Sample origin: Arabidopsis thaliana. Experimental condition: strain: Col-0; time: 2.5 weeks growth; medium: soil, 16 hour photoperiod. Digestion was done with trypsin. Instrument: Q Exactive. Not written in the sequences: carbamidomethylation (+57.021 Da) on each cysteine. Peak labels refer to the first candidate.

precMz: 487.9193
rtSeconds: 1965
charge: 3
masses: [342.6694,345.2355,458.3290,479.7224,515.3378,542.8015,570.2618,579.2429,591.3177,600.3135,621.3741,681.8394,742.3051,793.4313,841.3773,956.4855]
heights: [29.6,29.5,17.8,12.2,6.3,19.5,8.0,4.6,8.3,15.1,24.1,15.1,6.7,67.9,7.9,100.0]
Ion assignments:
542.80 → y9 2+
570.26 → internal YDKY
600.31 → y10 2+
621.37 → y5
681.84 → y11 2+
793.43 → y7
841.38 → b7
956.49 → y8
Proposed peptide: VYDKYGDYIGIR
Estimated probability: 0.99
Runners-up: none
Molecular formula: C68H100N16O20; Mass error: +4.2 ppm; Bond coverage: 6 of 11; Precursor neutral mass: 1460.736 Da